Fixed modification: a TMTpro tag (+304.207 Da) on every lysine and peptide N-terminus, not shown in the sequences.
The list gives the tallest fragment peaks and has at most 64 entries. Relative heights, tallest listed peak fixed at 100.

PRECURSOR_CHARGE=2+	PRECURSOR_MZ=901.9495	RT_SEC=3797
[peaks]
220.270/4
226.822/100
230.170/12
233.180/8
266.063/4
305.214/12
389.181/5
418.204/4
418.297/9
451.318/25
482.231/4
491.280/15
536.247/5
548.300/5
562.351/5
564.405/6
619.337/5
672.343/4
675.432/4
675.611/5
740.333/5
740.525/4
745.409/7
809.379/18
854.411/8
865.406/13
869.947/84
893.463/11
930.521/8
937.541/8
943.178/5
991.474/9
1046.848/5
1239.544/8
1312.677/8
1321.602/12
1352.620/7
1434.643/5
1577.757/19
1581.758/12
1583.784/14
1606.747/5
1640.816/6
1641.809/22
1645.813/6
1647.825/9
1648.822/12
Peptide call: IGSLGM[Oxidation]DVYENER
Confidence: high
Also possible: none
Calculated monoisotopic mass: 1801.8841 Da | Explained intensity: 27% | Bonds covered: 5 of 12 | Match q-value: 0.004
Explained peaks: 869.947 (p-CH4SO^2) | 809.379 (y_6) | 305.214 (tag ion) | 1321.602 (y_12-CH4SO) | 418.297 (b_1) | 930.521 (b_7-CH4SO) | 562.351 (b_3) | 418.204 (y_3) | 675.432 (b_4)

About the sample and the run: The enzyme used for digestion was trypsin. Spectra from Orbitrap Fusion Lumos.